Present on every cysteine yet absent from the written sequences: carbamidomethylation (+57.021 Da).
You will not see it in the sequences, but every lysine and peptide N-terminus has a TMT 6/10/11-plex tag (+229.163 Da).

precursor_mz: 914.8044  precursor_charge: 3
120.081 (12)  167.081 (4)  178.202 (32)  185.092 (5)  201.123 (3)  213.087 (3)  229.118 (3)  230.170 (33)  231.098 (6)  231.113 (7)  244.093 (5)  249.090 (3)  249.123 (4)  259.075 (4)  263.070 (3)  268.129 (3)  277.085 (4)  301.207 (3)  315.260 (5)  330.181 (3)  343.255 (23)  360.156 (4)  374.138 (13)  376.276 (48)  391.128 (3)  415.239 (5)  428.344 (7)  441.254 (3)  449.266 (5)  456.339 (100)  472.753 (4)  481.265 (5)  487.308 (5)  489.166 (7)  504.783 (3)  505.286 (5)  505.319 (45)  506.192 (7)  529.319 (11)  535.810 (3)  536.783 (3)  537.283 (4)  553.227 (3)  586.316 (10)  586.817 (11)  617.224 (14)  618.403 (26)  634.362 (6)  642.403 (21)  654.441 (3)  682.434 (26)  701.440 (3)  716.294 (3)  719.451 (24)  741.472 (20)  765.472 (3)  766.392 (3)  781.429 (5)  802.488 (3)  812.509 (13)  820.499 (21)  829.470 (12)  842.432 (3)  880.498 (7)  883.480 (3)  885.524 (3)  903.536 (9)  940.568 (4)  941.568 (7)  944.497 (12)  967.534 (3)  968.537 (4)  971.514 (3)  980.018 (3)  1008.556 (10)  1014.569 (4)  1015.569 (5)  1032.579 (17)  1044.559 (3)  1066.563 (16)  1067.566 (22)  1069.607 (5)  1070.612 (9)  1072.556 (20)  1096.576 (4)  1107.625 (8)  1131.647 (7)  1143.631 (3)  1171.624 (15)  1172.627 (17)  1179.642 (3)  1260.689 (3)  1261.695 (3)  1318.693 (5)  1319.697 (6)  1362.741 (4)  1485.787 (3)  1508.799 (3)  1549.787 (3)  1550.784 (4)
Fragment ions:
- y1, 376.276
- y2, 505.319
- y3, 634.362
- y4, 781.429
- y7, 1066.563
- y8, 1179.642
- b1, 301.207
- b3, 529.319
- b4, 642.403
- b5, 741.472
- b6, 812.509
- b7, 940.568
- b8, 1069.607
- y2-H2O, 487.308
- immonium F, 120.081
- tag ion, 230.170
ID: AVEIVAQEM[Oxidation]MTDLPSTFEEK
Posterior probability: 0.55
Could also be: AVEIVAQEMM[Oxidation]TDLPSTFEEK (0.45)
The doubt is over which residue is modified.
Species: Mus musculus
Probably mixed in: LIPEM[Oxidation]DQVFTEVEM[Oxidation]TTLEK, charge 3, m/z 915.14; its peaks: b2 456.339, y3 618.403, b4 682.434, y4 719.451, y5 820.499, b5 829.470, b6 944.497, y6 967.534, b7 1072.556, y7 1096.576, b8 1171.624, b9 1318.693

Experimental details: The sample was prepared from Mus musculus. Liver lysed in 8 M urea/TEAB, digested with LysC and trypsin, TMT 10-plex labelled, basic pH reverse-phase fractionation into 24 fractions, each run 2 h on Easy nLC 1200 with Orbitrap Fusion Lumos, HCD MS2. Protease for the digest: trypsin. The spectra come from Orbitrap Fusion Lumos, and fragmentation was by HCD.